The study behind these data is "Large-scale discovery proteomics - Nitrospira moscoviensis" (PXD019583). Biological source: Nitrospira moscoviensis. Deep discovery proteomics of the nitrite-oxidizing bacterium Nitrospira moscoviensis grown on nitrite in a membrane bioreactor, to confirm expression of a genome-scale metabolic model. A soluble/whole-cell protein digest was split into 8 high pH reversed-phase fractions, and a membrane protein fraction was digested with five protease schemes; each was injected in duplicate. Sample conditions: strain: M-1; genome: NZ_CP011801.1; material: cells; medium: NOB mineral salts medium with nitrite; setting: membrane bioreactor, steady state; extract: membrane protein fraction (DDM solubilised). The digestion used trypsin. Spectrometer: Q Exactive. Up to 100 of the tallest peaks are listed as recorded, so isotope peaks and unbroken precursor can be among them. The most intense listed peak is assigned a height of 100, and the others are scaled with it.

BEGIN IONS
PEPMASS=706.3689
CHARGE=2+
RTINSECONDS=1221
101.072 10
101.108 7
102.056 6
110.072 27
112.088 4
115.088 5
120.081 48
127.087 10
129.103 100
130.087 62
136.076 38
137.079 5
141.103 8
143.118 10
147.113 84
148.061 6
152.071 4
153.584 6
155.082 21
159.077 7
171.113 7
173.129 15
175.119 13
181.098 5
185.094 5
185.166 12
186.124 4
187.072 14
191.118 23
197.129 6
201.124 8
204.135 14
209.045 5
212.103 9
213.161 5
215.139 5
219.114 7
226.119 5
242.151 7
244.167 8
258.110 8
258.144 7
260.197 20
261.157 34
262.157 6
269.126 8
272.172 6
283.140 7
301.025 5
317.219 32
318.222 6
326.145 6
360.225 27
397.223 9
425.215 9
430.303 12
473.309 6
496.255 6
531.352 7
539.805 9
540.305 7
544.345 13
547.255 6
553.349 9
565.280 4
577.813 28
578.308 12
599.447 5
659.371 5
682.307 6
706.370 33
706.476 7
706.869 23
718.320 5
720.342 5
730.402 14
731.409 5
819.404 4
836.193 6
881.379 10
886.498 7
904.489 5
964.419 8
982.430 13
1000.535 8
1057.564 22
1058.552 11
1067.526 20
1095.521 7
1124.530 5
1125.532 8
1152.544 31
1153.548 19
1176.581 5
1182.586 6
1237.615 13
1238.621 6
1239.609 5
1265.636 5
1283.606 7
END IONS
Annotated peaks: 147.113 [y1] | 260.197 [y2] | 317.219 [y3] | 430.303 [y4] | 531.352 [y5] | 539.805 [y10(2+)] | 219.114 [b2] | 547.255 [b5] | 718.320 [b7] | 881.379 [b8] | 982.430 [b9] | 1095.521 [b10] | 1152.544 [b11] | 1265.636 [b12] | 129.103 [y1-18] | 130.087 [y1-17] | 964.419 [b9-18] | 191.118 [a2] | 1067.526 [a10] | 706.370 [p(2+)] | 101.108 [imm(K)] | 112.088 [imm(R-17)] | 120.081 [imm(F)] | 136.076 [imm(Y)] | 137.079 [imm(Y) 13C] | 318.222 [y3 13C] | 540.305 [y10(2+) 13C] | 706.869 [p(2+) 13C] | 1153.548 [b11 13C]
Candidates:
  AFDGRGNYTLGLK (prob. 0.99)
Modified residues: none
Molecular formula: C63H98N18O19
Calculated monoisotopic mass: 1410.7256 Da
Matched intensity: 50%
Bond coverage: 9 of 12
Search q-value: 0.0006
Protein match: Large ribosomal subunit protein uL5 (rplE, A0A0K2G9J7)
Species: Nitrospira moscoviensis
Order not shown by the fragments: A1-F2, G4-R5, G6-N7